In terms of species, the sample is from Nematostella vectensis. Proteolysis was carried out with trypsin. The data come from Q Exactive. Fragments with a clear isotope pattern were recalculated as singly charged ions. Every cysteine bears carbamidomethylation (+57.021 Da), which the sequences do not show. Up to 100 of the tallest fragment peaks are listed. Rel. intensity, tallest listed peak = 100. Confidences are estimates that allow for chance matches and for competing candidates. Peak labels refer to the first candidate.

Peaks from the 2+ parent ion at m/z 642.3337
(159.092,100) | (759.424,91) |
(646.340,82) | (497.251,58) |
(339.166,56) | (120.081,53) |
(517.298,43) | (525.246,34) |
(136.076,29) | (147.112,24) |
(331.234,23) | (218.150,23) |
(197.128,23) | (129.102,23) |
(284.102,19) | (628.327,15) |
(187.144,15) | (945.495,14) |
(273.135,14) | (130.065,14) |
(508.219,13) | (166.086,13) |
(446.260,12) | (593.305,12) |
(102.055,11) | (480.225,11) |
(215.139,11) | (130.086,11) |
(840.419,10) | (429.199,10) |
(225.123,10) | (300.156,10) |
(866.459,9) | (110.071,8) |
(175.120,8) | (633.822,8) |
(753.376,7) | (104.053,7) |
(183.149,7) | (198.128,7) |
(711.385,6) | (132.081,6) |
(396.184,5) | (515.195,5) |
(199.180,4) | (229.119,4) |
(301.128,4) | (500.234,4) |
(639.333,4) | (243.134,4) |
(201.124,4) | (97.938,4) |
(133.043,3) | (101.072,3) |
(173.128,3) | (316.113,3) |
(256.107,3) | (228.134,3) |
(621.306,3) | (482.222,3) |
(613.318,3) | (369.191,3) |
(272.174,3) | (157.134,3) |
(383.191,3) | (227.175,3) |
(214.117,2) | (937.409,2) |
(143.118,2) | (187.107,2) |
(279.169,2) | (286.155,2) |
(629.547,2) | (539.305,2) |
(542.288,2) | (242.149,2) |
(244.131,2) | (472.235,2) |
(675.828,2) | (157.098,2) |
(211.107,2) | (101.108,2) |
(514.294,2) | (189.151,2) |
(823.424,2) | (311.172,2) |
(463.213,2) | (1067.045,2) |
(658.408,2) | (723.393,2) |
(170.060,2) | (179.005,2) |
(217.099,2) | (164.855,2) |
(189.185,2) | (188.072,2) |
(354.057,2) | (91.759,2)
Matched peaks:
Q immonium: 101.072
K immonium: 101.108
E immonium: 102.055
y1-H2O: 129.102
y1-NH3: 130.086
y1: 147.112
W immonium: 159.092
a2: 197.128
y2-NH3: 201.124
internal-LE-CO: 215.139
y2: 218.150
b2: 225.123
internal-LN: 228.134
internal-DL: 229.119
internal-LE: 243.134
internal-NW-CO: 273.135
internal-ADL: 300.156
internal-NW: 301.128
a3: 311.172
internal-EAD: 316.113
y3: 331.234
b3: 339.166
internal-LEAD: 429.199
y4: 446.260
a4: 497.251
b4-NH3: 508.219
y5: 517.298
b4: 525.246
b5-NH3: 621.306
y6-H2O: 628.327
precursor-NH3++: 633.822
y6: 646.340
y7: 759.424
y8: 945.495
Peptide: (-17.03)-QLNWLEADLAK
Match confidence: almost certain
Molecular formula: C59H90N14O18 | Monoisotopic mass: 1282.6558 Da | Mass error: -2.3 ppm | Intensity explained: 68% | Cleavages seen: 9 of 10 | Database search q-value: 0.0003 | Source protein: Purple acid phosphatase (NEMVEDRAFT_v1g208279, A7S863) | Protein positions: 272-282 | Neutral mass: 1282.653 Da